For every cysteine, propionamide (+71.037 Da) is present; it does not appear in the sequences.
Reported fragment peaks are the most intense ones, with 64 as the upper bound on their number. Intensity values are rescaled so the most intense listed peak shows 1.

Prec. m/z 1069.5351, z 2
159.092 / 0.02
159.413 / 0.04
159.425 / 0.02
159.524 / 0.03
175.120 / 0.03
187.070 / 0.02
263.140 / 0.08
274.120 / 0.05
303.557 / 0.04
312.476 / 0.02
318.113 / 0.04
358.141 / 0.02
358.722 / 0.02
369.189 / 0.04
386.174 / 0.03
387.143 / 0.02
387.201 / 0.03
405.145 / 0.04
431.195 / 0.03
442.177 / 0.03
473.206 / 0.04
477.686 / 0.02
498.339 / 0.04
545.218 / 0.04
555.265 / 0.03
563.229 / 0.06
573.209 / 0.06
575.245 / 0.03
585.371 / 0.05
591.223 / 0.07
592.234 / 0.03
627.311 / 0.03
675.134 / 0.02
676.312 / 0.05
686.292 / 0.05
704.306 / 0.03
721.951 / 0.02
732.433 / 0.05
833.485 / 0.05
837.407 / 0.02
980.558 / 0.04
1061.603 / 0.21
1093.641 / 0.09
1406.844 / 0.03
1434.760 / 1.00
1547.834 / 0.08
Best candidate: MGESWIPEDLFTFSPLLR (confident)
Modifications: none | Monoisotopic mass: 2137.0554 Da | Mass error: +0.1 ppm | Share of listed intensity explained: 68% | Cleavages seen: 11 of 17 | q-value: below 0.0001 | Source protein: Heme A synthase COX15 (COX15, Q08DG6)
Fragment ions:
mz,ion
1434.76,y12
1093.64,y9
1547.83,y13
591.22,b5
563.23,a5
573.21,b5-H2O
686.29,b6-H2O
833.49,y7
585.37,y5
732.43,y6
676.31,a6
274.12,int(SW)
318.11,b3
980.56,y8
369.19,int(SWI-H2O)
405.15,b4
498.34,y4
175.12,y1
387.20,int(SWI)
704.31,b6
159.09,immonium W
187.07,int(GE)

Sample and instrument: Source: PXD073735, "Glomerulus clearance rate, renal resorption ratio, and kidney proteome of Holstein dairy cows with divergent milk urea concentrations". Species: Bos taurus. Proteolysis was carried out with trypsin. MS/MS acquired on Q Exactive HF.